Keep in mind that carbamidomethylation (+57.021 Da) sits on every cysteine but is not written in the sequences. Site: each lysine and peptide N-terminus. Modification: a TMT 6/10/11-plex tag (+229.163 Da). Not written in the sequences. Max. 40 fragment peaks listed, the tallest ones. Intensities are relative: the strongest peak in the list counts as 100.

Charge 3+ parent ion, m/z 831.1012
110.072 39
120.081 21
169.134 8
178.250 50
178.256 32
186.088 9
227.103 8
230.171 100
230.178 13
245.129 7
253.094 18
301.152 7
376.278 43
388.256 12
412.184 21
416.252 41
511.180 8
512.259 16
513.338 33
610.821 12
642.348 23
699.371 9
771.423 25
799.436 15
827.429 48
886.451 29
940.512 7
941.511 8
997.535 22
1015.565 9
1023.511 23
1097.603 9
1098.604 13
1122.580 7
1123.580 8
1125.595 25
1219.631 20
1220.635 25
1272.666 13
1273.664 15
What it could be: {"WPEGQIGQFPVHDEEHK": "99%"}
Modified residues: only the fixed ones | Explained intensity: 82% | Organism: Desulfitobacterium hafniense | Order taken from the database: P2-E3
What each peak is: 230.171 whole tag, 827.429 b5, 376.278 y1, 416.252 b1, 110.072 Imm-H, 513.338 y2, 886.451 y5, 1125.595 b8, 1220.635 y8 iso1, 771.423 y4, 1023.511 y6, 642.348 b3, 997.535 b7, 120.081 Imm-F, 412.184 int PEGQ, 1219.631 y8, 253.094 int HD, 512.259 y6^2, 1273.664 b9 iso1, 799.436 a5, 1272.666 b9, 388.256 a1, 699.371 b4, 186.088 int GQ, 1097.603 a8, 227.103 int PE, 1123.580 y7 iso1, 511.180 int HDEE, 245.129 int FP, 940.512 b6, 1122.580 y7

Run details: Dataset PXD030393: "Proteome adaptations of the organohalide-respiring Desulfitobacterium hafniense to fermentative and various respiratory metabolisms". The sample under study is from Desulfitobacterium hafniense DCB-2. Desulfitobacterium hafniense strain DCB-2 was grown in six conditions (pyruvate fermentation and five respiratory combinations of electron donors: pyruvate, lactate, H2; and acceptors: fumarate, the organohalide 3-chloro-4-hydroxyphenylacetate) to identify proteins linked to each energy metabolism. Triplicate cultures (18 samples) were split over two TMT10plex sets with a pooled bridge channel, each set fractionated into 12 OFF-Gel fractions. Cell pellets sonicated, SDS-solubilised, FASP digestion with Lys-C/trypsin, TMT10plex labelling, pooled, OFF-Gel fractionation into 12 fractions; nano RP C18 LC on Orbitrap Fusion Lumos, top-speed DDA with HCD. The sample: strain: DCB-2; material: cells; extract: OFF-Gel peptide fraction; fraction: 03. Cleaved with trypsin. The spectra come from Orbitrap Fusion Lumos, and fragmentation was by HCD.